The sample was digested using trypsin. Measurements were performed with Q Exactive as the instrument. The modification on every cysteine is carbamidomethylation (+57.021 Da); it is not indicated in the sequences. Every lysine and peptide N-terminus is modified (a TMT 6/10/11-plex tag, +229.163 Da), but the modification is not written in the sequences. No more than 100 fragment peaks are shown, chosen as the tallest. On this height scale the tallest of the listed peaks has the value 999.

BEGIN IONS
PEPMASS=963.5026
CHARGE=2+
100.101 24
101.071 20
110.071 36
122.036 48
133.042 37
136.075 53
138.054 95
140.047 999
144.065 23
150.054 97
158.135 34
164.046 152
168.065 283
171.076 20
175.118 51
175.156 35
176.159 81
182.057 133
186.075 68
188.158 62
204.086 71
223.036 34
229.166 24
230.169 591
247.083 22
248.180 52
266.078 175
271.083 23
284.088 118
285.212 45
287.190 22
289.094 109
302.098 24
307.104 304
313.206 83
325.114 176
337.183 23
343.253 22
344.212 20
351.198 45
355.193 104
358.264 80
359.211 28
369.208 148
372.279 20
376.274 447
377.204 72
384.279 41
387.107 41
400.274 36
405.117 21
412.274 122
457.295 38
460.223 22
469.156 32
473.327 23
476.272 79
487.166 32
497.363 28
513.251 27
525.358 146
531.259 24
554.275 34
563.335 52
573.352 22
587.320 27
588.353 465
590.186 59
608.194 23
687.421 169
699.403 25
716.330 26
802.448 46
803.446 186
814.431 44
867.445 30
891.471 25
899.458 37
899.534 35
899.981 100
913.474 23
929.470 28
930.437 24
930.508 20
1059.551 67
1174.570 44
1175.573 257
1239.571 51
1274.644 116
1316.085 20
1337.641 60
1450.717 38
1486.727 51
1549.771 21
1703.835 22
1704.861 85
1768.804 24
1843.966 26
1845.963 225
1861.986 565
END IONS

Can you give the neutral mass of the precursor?
By the relation M = (m/z − 1.00728) × 2, M is 1924.991 Da.

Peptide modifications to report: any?
Affirmative: oxidation on M1.

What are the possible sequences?
M[Oxidation]VIYDEQDVPDK (prob. 99%)

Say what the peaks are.
| m/z | ion |
|---|---|
| 101.07 | immonium Q |
| 136.08 | immonium Y |
| 230.17 | whole tag |
| 358.26 | y1-H2O |
| 376.27 | y1 |
| 377.20 | b1 |
| 412.27 | b2-CH4SO |
| 476.27 | b2 |
| 525.36 | b3-CH4SO |
| 588.35 | y3 |
| 687.42 | y4 |
| 802.45 | y5 |
| 803.45 | b5-CH4SO |
| 867.45 | b5 |
| 913.47 | y6-NH3 |
| 930.51 | y6 |
| 1059.55 | y7 |
| 1174.57 | y8 |
| 1175.57 | b8-CH4SO |
| 1239.57 | b8 |
| 1274.64 | b9-CH4SO |
| 1337.64 | y9 |
| 1450.72 | y10 |
| 1486.73 | b11-CH4SO |

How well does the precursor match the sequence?
The m/z calculates to 963.5002, so the error is +2.5 ppm.